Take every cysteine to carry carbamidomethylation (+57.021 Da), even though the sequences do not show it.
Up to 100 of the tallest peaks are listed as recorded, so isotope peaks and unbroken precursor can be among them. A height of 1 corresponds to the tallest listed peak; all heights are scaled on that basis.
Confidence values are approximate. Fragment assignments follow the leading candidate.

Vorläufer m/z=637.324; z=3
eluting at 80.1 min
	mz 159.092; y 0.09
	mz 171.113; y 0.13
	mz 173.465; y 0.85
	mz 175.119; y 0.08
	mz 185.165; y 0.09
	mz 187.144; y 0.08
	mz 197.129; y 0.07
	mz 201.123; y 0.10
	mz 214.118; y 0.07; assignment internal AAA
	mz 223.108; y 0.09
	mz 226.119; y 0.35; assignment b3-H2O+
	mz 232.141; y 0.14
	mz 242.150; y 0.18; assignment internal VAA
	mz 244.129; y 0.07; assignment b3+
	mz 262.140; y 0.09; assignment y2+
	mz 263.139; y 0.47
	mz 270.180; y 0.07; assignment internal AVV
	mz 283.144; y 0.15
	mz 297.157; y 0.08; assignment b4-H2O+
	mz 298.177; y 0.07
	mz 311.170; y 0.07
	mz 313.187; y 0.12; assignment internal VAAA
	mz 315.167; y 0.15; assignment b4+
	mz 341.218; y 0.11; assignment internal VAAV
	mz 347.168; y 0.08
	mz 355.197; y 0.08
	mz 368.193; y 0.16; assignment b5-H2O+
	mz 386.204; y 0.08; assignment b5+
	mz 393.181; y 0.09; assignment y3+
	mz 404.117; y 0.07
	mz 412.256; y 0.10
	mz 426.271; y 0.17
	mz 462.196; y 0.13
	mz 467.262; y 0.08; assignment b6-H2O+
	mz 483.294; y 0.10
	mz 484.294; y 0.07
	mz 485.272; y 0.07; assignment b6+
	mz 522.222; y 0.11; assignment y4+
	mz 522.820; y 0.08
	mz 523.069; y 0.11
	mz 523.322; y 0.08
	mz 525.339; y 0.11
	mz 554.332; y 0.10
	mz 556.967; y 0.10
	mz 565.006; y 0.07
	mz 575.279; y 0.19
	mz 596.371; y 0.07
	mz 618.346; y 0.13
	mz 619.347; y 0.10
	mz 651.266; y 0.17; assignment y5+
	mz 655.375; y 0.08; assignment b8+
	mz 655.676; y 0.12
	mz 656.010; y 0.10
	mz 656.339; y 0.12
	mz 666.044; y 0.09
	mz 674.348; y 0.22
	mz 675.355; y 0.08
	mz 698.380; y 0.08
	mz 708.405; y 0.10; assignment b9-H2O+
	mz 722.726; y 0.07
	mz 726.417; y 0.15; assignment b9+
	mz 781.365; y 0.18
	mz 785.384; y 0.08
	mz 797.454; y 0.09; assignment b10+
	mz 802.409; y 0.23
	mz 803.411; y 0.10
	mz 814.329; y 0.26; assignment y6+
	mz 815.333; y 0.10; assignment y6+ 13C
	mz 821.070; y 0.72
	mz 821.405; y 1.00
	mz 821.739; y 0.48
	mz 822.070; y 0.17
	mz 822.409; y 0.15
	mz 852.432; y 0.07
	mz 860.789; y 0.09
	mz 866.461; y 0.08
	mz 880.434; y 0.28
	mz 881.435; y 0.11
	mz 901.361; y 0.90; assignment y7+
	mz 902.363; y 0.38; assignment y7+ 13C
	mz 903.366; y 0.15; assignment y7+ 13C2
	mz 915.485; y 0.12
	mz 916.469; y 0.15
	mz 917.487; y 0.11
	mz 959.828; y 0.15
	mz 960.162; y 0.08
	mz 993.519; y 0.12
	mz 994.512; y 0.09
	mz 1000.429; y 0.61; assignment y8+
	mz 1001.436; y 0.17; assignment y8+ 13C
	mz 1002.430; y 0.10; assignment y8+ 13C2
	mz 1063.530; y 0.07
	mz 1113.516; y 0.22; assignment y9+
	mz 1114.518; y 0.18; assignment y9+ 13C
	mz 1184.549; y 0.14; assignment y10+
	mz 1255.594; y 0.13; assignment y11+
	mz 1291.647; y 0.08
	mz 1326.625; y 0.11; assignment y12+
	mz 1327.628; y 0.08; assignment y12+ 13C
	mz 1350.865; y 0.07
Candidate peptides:
#1 GSVAAVVAAALVSYEEMDK, firm
Modified residues: none
Monoisotopic mass: 1908.9503 Da
Intensity explained: 37%
Backbone bonds with an ion: 15 of 18
Precursor neutral mass: 1908.950 Da

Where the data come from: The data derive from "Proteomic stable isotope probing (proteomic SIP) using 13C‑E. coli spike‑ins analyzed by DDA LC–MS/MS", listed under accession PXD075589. The sample: organism: mouse gut microbiome with Escherichia coli spike-in; material: feces peptides spiked with E. coli peptides; treatment: 13C-labeled E. coli peptide spike-in; dose: 2 atom% 13C. The enzyme used for digestion was trypsin. How were the spectra acquired? On Orbitrap Fusion, using HCD.